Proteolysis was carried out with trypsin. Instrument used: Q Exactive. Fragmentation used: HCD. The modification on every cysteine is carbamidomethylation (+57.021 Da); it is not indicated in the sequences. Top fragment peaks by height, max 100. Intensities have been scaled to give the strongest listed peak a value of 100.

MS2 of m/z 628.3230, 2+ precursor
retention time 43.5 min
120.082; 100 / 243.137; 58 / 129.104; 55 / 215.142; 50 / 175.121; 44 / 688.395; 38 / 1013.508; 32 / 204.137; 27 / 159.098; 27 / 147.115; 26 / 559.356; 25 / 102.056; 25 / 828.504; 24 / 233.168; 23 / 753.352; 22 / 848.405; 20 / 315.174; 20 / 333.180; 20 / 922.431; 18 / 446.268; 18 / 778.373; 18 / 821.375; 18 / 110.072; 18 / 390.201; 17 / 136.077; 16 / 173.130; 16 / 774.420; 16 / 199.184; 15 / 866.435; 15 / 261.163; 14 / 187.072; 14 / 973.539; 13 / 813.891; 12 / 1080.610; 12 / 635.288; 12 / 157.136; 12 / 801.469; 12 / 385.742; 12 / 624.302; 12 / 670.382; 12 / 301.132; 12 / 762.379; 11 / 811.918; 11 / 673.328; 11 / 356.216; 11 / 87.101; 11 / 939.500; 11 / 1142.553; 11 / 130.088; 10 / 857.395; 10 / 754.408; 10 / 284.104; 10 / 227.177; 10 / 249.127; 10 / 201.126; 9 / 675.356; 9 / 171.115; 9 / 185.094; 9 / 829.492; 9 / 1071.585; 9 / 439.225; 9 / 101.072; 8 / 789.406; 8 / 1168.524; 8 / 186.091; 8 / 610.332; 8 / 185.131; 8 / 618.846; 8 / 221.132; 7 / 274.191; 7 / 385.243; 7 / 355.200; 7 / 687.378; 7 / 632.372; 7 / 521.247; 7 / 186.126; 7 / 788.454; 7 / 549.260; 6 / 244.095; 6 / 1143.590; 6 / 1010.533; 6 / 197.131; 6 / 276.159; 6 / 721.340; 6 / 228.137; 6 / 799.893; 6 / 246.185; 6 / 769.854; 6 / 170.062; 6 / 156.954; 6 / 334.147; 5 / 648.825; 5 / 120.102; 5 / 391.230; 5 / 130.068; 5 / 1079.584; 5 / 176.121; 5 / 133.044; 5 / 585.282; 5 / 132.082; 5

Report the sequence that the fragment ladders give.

In neutral form, the 2+ precursor at m/z 628.3230 has a mass of 1254.631 Da.

y series, C-terminal residue first, counted from water plus a proton (19.018):
y1 147.115: +128.097 = K
y2 276.159: +129.044 = E
y3 439.225: +163.066 = Y
y5 624.302: +185.077 = a gap consistent with A + N, or G + Q
y6 753.352: +129.050 = E
y7 866.435: +113.083 = L/I
y8 1013.508: +147.073 = F
y9 1142.553: +129.045 = E
Spacing between the final y ion and MH+: 113.09 = L/I

Together the steps give LEFLE<185.077>YEK, with each open stretch written as its mass. L = Leu or Ile.

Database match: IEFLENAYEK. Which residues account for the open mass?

NA weighs 185.080, for the gap of 185.077.
Its calculated mass is 1254.613 Da, and the precursor gives 1254.631.

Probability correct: 99%
Identified fragments: 102.056 -> E immonium | 120.082 -> F immonium | 129.104 -> y1-H2O | 130.088 -> y1-NH3 | 136.077 -> Y immonium | 147.115 -> y1 | 215.142 -> a2 | 243.137 -> b2 | 276.159 -> y2 | 439.225 -> y3 | 624.302 -> y5 | 753.352 -> y6 | 866.435 -> y7 | 1013.508 -> y8 | 1142.553 -> y9